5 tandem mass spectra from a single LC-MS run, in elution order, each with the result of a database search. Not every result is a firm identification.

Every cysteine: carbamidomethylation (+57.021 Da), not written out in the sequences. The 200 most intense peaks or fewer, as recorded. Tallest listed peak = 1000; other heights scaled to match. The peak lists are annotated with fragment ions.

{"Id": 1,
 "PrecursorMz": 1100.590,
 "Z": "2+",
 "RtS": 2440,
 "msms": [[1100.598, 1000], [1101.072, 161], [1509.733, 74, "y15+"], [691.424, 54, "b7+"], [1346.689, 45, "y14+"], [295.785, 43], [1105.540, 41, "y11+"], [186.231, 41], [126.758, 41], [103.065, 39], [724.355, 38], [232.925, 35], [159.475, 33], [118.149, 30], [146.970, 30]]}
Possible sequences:
1) KAGIAHLYGIAGSTNVTGDQVK	60%
Neutral mass: 2199.165 Da

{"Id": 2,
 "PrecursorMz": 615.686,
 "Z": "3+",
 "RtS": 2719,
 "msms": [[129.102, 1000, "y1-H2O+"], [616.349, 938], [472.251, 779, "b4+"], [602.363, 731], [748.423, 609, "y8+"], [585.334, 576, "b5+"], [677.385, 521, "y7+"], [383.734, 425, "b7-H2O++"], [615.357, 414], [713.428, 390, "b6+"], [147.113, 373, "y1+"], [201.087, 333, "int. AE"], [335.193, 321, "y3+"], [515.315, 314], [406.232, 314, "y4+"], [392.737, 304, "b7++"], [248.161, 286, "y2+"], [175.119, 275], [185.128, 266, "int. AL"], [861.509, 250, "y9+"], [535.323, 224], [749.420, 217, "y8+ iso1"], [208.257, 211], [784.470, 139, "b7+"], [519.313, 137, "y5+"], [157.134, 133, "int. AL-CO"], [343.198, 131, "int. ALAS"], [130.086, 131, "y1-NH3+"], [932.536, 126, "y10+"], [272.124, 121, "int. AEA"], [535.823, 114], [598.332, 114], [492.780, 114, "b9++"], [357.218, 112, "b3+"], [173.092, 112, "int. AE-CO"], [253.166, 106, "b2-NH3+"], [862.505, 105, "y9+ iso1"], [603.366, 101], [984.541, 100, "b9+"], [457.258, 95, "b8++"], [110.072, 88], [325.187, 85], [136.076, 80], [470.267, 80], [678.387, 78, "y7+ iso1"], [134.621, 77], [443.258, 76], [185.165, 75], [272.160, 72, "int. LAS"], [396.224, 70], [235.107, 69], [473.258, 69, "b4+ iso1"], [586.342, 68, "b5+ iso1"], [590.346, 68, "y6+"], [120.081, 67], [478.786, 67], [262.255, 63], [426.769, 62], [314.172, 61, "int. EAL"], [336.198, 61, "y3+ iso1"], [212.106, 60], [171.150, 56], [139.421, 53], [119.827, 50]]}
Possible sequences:
1) IRSDLKAEALASAIASTK	99%
Chemical formula: C79H141N23O27
Calculated mass: 1844.0367 Da
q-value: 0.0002
From protein: Armadillo repeat-containing protein 1 (ARMC1, Q9NVT9)
Protein's organism: Homo sapiens
Neutral mass: 1844.036 Da

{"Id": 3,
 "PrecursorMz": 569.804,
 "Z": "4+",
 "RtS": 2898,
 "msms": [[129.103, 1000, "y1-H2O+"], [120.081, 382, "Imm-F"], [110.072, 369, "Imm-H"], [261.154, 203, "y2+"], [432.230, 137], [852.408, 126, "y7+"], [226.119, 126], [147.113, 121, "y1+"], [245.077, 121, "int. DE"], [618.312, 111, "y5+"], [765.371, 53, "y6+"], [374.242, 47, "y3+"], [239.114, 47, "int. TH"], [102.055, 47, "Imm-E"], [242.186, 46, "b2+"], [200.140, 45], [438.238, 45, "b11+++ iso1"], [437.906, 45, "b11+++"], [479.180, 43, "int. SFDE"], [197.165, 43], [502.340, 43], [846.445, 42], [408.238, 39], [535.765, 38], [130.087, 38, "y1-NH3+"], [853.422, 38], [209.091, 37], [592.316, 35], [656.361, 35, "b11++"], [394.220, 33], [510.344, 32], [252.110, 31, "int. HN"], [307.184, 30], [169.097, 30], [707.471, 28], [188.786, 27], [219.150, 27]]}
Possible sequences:
1) KIKVDEFVTHNLSFDEINK	90%
Chemical formula: C103H162N26O32
Calculated mass: 2275.1848 Da
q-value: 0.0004
From protein: Alcohol dehydrogenase class-3 (ADH5, P11766)
Protein's organism: Homo sapiens
Neutral mass: 2275.187 Da

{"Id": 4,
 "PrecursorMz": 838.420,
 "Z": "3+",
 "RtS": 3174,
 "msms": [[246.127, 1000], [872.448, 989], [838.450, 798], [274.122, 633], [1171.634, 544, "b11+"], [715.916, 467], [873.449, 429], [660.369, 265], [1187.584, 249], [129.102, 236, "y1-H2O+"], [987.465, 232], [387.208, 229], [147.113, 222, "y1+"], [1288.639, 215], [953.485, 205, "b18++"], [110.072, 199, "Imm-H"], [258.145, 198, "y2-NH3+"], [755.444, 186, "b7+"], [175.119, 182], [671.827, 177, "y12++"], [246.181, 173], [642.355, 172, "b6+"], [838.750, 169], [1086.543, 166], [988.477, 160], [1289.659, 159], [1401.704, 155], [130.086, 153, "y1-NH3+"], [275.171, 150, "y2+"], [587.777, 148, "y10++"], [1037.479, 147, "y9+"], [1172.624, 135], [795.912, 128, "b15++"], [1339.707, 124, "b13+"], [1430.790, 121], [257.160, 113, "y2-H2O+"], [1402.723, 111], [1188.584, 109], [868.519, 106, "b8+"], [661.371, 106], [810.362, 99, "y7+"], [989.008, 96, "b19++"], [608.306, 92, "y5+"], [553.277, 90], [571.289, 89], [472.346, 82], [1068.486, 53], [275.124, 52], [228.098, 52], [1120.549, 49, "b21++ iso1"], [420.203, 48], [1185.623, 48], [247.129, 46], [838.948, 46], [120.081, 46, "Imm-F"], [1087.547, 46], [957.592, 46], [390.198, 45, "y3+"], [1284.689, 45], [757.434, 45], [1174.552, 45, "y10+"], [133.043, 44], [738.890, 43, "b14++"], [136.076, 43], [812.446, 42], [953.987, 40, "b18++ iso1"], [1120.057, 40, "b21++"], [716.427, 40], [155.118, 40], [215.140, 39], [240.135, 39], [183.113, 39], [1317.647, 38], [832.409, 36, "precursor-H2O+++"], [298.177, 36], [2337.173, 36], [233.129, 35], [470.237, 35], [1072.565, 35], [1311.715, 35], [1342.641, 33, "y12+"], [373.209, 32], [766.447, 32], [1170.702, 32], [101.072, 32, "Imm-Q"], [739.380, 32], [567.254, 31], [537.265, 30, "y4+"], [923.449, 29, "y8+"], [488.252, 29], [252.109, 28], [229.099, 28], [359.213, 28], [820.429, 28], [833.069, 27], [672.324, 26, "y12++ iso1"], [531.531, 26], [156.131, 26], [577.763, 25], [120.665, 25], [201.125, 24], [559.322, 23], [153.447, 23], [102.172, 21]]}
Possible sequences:
1) GRESVLIISTDPAHNISDAFDQK	90%
Chemical formula: C108H173N31O38
Calculated mass: 2512.2558 Da
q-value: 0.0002
From protein: ATPase GET3 (GET3, O43681)
Protein's organism: Homo sapiens
Neutral mass: 2512.238 Da
Apparently also in the isolation window: CILTTVDPDTGVIDR, charge 2, m/z 837.92; its peaks: y1+ 175.119, b2+ 274.122, b3+ 387.208, b4+ 488.252, y5+ 559.322, y6+ 660.369, y8+ 872.448, y10+ 1086.543, y11+ 1187.584, y12+ 1288.639

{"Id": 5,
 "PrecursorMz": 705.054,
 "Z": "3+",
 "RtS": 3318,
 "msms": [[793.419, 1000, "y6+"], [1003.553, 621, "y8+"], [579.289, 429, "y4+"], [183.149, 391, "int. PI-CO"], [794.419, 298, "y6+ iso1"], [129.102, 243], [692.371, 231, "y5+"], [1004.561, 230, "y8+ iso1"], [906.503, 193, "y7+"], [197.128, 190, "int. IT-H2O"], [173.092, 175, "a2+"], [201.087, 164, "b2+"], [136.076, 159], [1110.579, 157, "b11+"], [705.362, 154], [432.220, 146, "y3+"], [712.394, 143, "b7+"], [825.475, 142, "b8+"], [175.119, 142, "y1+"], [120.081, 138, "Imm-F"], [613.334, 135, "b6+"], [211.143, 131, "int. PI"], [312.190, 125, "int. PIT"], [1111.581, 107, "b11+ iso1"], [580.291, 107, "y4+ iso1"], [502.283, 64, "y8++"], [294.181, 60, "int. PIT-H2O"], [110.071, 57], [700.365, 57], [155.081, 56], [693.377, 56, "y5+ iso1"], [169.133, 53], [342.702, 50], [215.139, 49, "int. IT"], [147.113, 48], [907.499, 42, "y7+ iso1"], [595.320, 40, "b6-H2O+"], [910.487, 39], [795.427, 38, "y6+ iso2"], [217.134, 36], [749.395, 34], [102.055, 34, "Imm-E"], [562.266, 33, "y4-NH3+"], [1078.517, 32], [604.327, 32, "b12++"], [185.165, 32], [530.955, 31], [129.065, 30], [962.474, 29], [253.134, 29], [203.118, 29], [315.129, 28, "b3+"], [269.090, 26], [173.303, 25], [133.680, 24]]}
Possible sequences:
1) AENGKLVINGNPITIFQER	99%
Chemical formula: C93H153N27O29
Calculated mass: 2112.1328 Da
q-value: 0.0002
From protein: Glyceraldehyde-3-phosphate dehydrogenase (GAPDH, P04406)
Protein's organism: Homo sapiens
Neutral mass: 2112.140 Da

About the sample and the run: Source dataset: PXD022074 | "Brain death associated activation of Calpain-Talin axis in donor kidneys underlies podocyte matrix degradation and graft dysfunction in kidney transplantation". organism=Homo sapiens. Sample conditions: run type: fraction series; material: kidney cortex biopsy, pooled; fraction: gel slice 16. The protease used was trypsin. Spectra were acquired on Q Exactive HF.